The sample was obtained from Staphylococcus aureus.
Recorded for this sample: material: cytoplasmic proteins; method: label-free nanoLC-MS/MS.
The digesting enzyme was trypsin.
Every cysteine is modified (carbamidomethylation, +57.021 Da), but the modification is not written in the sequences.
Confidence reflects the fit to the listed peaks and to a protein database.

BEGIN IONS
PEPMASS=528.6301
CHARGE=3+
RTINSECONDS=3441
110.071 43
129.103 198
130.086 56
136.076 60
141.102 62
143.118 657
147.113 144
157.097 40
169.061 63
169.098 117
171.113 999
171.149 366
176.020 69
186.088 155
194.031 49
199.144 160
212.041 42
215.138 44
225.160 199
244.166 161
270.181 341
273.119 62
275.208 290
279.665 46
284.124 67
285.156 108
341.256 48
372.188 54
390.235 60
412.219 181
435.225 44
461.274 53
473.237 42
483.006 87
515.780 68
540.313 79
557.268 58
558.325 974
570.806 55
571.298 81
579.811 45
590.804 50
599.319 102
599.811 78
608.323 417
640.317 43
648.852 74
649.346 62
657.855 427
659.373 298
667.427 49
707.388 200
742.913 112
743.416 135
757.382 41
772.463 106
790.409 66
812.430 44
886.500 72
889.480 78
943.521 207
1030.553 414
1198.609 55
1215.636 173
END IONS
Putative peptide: VAVVGQSGNLTPADKK - 0.99
Modified residues: none; Precursor mass error: +0.4 ppm; Matched intensity: 87%; Backbone bonds with an ion: 15 of 15; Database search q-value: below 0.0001; Protein match: Pyrimidine-nucleoside phosphorylase (pdp, Q99SC3); Neutral mass: 1582.868 Da; Order not shown by the fragments: none
Ions assigned: y1 at 147.113 | y2 at 275.208 | y3 at 390.235 | y4 at 461.274 | y5 at 558.325 | y5^2+ at 279.665 | y6 at 659.373 | y7 at 772.463 | y8 at 886.500 | y9 at 943.521 | y10 at 1030.553 | y10^2+ at 515.780 | y11^2+ at 579.811 | y12 at 1215.636 | y12^2+ at 608.323 | y13^2+ at 657.855 | y14^2+ at 707.388 | y15^2+ at 742.913 | b2 at 171.113 | b3 at 270.181 | b9 at 812.430 | y1-H2O at 129.103 | y1-NH3 at 130.086 | y5-H2O at 540.313 | y11-H2O^2+ at 570.806 | y11-NH3^2+ at 571.298 | y12-NH3 at 1198.609 | y12-H2O^2+ at 599.319 | y12-NH3^2+ at 599.811 | y13-H2O^2+ at 648.852 | y13-NH3^2+ at 649.346 | a2 at 143.118 | internal PA-CO at 141.102 | internal VG at 157.097 | internal PA at 169.098 | internal VV-CO at 171.149 | internal GQ at 186.088 | internal VV at 199.144 | internal LT at 215.138 | internal GQS at 273.119 | internal PAD at 284.124 | internal VGQ at 285.156 | internal VGQS at 372.188 | internal PADK at 412.219 | y15^2+ M+1 at 743.416